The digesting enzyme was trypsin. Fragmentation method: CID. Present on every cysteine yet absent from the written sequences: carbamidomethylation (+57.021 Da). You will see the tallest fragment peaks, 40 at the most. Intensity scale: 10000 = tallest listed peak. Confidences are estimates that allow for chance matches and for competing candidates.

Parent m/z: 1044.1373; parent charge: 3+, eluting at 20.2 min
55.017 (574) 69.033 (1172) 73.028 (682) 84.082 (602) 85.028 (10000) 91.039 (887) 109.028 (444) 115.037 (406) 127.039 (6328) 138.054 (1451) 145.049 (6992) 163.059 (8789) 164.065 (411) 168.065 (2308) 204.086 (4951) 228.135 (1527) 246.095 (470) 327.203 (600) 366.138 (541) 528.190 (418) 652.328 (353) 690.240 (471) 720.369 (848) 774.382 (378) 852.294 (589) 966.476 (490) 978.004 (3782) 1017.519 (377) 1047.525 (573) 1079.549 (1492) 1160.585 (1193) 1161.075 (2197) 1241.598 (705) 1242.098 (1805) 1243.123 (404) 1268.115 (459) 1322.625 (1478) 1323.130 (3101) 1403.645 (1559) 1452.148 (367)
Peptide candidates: no peptide assigned
Neutral mass: 3129.390 Da